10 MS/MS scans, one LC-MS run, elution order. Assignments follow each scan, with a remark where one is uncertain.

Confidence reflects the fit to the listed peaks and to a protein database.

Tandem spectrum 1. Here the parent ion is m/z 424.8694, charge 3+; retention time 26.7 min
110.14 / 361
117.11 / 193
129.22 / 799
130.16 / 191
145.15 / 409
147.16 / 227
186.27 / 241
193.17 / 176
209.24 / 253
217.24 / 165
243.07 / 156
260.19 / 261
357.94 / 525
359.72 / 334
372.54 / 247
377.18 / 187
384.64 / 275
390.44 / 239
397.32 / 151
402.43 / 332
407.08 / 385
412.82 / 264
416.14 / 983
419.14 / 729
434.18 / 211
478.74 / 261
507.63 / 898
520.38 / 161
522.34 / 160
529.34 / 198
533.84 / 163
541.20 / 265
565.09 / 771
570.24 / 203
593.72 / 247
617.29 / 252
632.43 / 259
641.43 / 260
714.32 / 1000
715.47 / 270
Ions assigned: 217.24 (y4^2+) | 520.38 (y5 +S) | 617.29 (y6 +P) | 714.32 (y7 +P) | 357.94 (y7^2+) | 478.74 (y10^2+ +GGK) | 507.63 (y11^2+ +G) | 565.09 (y12^2+ +N(deam)) | 593.72 (y13^2+ +G) | 145.15 (b2 +SG) | 260.19 (b3 +N(deam)) | 243.07 (b3-NH3) | 117.11 (a2) | 377.18 (b9^2+ or y12^3+) | 419.14 (p-H2O^3+) | 715.47 (y7 M+1)
Peptide: SGN(deam)GGGKPPSGSNR
Chance of being right: 95%
Modified residues: deamidation on N3
Elemental formula: C49H81N19O21
Precursor error: +0.7 ppm
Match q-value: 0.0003

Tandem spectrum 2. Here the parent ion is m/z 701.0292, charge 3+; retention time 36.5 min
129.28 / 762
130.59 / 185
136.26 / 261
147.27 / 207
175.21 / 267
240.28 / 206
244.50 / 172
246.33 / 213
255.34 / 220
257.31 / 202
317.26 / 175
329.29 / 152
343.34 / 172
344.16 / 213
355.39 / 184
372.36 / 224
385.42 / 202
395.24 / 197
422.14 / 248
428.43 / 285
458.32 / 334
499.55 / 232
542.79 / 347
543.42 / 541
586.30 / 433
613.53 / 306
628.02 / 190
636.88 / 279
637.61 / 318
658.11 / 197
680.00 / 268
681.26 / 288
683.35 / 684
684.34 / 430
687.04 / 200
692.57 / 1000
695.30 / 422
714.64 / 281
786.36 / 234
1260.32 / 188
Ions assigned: 147.27 (y1 +K) | 613.53 (y5) | 714.64 (y6 +T) | 422.14 (y7^2+ +K) | 543.42 (y9^2+ +QD) | 129.28 (y1-H2O) | 257.31 (y2-H2O or b4^2+) | 385.42 (b3 or y3-H2O) | 786.36 (b7 or y14-H2O^2+) | 695.30 (p-H2O^3+)
Peptide: IRDQMAATEQDKTPLQQK
Chance of being right: 85%
Modified residues: none
Elemental formula: C87H149N27O31S
Precursor error: +1.1 ppm

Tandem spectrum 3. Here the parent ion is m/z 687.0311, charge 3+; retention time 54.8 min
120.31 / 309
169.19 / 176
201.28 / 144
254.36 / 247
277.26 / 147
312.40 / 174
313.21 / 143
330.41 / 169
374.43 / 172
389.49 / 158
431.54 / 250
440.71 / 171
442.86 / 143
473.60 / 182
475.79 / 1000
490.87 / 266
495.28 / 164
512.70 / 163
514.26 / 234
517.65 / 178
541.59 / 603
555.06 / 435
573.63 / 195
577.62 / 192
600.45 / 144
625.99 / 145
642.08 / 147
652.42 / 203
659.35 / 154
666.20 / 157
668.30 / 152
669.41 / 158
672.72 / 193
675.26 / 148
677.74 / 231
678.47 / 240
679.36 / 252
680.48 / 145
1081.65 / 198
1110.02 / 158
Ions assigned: none made
Peptide: unknown

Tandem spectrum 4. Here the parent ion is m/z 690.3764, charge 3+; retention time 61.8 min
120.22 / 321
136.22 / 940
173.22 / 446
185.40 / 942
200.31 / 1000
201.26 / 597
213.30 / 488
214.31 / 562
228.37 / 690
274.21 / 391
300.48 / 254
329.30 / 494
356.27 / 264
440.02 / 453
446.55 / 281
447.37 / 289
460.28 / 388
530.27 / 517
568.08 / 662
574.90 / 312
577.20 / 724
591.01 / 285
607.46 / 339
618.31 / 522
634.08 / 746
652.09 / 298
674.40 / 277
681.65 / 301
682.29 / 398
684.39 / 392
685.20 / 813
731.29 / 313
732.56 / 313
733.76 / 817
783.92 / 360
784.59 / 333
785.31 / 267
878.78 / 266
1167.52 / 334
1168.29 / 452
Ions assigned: none made
Peptide: not identified

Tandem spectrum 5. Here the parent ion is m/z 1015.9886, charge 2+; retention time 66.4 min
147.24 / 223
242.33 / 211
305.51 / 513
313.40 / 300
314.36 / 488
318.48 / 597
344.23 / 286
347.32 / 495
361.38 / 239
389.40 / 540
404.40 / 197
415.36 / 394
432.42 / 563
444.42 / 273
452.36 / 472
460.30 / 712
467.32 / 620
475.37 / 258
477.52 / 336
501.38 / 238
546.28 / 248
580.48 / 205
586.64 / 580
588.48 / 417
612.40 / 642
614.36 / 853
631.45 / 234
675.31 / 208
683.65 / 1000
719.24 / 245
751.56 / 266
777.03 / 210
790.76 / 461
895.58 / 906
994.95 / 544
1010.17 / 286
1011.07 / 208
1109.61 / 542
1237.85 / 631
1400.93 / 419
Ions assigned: 147.24 (y1 +K) | 305.51 (y3 +SA) | 452.36 (y4 +F) | 612.40 (y5 +C(cam)) | 683.65 (y6 +A) | 895.58 (y8 +PD) | 1109.61 (y10 +VD) | 1237.85 (y11 +Q) | 1400.93 (y12 +Y) | 318.48 (b3 +FGI) | 389.40 (b4 +A) | 460.30 (b5 +A) | 631.45 (b6 +K(carb)) | 675.31 (b12^2+) | 790.76 (b14^2+ +AC(cam)) | 614.36 (b6-NH3) | 361.38 (a4) | 432.42 (a5)
Peptide: FGIAAK(carb)YQVDPDAC(cam)FSAK
Chance of being right: 90%
Modified residues: carbamylation on K6 and carbamidomethylation on C14
Elemental formula: C91H135N23O28S
Precursor error: +2.9 ppm
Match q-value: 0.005

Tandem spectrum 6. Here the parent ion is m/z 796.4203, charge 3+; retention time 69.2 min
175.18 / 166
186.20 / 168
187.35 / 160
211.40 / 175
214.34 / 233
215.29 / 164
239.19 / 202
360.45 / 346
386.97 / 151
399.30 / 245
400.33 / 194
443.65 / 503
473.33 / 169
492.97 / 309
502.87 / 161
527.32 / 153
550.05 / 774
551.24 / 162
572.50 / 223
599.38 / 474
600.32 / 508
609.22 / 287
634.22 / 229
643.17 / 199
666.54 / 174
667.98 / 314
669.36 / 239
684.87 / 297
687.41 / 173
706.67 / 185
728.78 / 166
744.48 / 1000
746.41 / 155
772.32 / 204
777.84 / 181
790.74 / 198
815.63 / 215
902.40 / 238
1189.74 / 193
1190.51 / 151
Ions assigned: 360.45 (y4) | 473.33 (y5 +I) | 572.50 (y6 +V) | 687.41 (y7 +D) | 744.48 (y8 +G) | 815.63 (y9 +A) | 902.40 (y10 +S) | 1189.74 (y13 +SSI) | 239.19 (b2 +TH) | 399.30 (b3 +C(cam)) | 609.22 (b5 +PI) | 772.32 (b6 +Y) | 386.97 (b6^2+) | 443.65 (b7^2+ +L) | 492.97 (b8^2+ +V) | 550.05 (b9^2+ +N) | 599.38 (b10^2+ +V) | 643.17 (b11^2+ +S)
Peptide: THC(cam)PIYLVNVSSISAGDVIAAAK selected as M+1
Chance of being right: 90%
Modified residues: carbamidomethylation on C3
Elemental formula: C105H172N28O33S

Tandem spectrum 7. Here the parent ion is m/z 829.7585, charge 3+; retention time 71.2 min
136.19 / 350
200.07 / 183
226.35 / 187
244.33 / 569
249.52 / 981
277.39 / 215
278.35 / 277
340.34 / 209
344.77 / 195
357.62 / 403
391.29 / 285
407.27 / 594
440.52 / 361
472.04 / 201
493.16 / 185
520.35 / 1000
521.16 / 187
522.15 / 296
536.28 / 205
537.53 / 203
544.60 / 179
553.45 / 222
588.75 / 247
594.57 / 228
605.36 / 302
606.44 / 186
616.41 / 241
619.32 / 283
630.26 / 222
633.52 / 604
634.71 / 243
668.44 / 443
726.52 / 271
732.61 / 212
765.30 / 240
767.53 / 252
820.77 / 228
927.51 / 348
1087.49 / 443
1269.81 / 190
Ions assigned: 1087.49 (y9) | 544.60 (y9^2+) | 765.30 (y13^2+) | 927.51 (y16^2+ +PDI) | 277.39 (b2 +IY) | 391.29 (b3 +N) | 520.35 (b4 +E) | 633.52 (b5 +I) | 616.41 (b5-NH3) | 136.19 (immonium Y) | 521.16 (b4 M+1) | 634.71 (b5 M+1)
Peptide: IYNEIPDINLDVPHSYSVLER selected as M+1
Chance of being right: 35%

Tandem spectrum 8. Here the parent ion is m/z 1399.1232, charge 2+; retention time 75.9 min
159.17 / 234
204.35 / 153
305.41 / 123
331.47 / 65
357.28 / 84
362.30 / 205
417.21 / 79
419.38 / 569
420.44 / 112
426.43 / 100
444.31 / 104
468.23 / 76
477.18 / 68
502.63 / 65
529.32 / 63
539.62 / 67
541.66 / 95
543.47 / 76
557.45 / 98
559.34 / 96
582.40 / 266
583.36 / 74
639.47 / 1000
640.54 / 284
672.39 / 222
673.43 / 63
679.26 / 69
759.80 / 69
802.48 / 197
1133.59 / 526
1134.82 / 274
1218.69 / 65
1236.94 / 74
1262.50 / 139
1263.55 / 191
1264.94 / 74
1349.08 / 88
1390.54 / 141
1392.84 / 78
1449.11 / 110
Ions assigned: 204.35 (y2 +GK) | 305.41 (y3 +T) | 362.30 (y4 +G) | 419.38 (y5 +G) | 582.40 (y6 +Y) | 639.47 (y7 +G) | 802.48 (y8 +Y) | 1133.59 (y11 +PFS) | 1262.50 (y12 +E) | 357.28 (b3 +IGW) | 444.31 (b4 +S) | 557.45 (b5 +L) | 672.39 (b6 +D) | 426.43 (b4-H2O) | 539.62 (b5-H2O) | 1218.69 (b11-NH3) | 529.32 (a5) | 1390.54 (p-NH3^2+) | 159.17 (immonium W) | 420.44 (y5 M+1) | 583.36 (y6 M+1) | 640.54 (y7 M+1) | 673.43 (b6 M+1)
Peptide: IGWSLDSC(cam)STQLGEEPFSYGYGGTGK selected as M+1
Chance of being right: 70%
Alternative assignments: IGWSLDSC(cam)STQ(deam)LGEEPFSYGYGGTGK (20%)
The 1 Da shift has two readings: isotope or deamidation.

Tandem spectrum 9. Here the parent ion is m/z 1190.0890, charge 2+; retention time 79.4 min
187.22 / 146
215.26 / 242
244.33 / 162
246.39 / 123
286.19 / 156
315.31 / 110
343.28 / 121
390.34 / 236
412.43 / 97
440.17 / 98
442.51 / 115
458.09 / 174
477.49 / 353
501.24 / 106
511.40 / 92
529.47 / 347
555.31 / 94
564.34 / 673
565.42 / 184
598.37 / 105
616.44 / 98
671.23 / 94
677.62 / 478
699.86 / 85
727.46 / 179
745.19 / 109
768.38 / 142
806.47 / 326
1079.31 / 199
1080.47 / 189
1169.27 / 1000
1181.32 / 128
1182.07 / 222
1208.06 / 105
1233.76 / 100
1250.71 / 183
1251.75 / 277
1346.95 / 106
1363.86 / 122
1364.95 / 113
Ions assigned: 246.39 (y2 +VK) | 390.34 (y4 +GS) | 477.49 (y5 +S) | 564.34 (y6 +S) | 677.62 (y7 +L) | 806.47 (y8 +E) | 1250.71 (y11 +K(carb)C(cam)I) | 1363.86 (y12 +L) | 215.26 (b2 +DV) | 286.19 (b3 +A) | 343.28 (b4 +G) | 458.09 (b5 +D) | 529.47 (b6 +A) | 616.44 (b7 +S) | 745.19 (b8 +E) | 1233.76 (y11-NH3) | 440.17 (b5-H2O) | 511.40 (b6-H2O) | 598.37 (b7-H2O) | 727.46 (b8-H2O) | 187.22 (a2) | 501.24 (a6) | 315.31 (a4 or y3-H2O) | 1181.32 (p-H2O^2+) | 565.42 (y6 M+1) | 1364.95 (y12 M+1)
Peptide: DVAGDASESALLK(carb)C(cam)IELSSGSVK
Chance of being right: 90%
Modified residues: carbamylation on K13 and carbamidomethylation on C14
Elemental formula: C98H167N27O39S
Precursor error: -0.0 ppm
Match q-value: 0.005

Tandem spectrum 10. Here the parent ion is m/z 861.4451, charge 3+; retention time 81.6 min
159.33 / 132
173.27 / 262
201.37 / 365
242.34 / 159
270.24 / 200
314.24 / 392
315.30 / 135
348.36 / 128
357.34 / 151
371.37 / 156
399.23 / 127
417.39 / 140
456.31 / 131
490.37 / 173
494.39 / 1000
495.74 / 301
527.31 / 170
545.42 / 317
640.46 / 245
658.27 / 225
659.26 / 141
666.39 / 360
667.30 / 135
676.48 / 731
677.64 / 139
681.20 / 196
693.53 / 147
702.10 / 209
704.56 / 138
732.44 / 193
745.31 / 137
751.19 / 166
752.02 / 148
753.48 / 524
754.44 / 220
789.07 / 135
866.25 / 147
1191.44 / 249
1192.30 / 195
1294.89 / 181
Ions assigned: 494.39 (y4) | 666.39 (y6 +GD) | 753.48 (y7 +S) | 490.37 (y9^2+ +IL) | 732.44 (y14^2+) | 789.07 (y15^2+ +L) | 1191.44 (y23^2+) | 201.37 (b2 +VT) | 417.39 (b4 +SE) | 545.42 (b6 +GA) | 658.27 (b7 +L) | 681.20 (b14^2+) | 242.34 (y2-H2O) | 270.24 (b3-H2O) | 399.23 (b4-H2O) | 456.31 (b5-H2O) | 527.31 (b6-H2O) | 640.46 (b7-H2O) | 173.27 (a2) | 667.30 (y6 M+1) | 754.44 (y7 M+1)
Peptide: VTSEGALAEM(ox)LGADLQILSGDPHLK selected as M+1
Chance of being right: 90%
Modified residues: oxidation on M10
Elemental formula: C111H185N29O39S

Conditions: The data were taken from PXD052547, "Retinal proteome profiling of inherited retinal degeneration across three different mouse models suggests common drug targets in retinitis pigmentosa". The analysed material came from Mus musculus. The sample: material: retina; genotype: RhoP23H/WT heterozygous; health: retinitis pigmentosa model (autosomal dominant). Enzymatic digestion was performed using trypsin. Spectra from Orbitrap Fusion Lumos, fragmentation method HCD. MS2 resolution: low (0.5 m/z tolerance).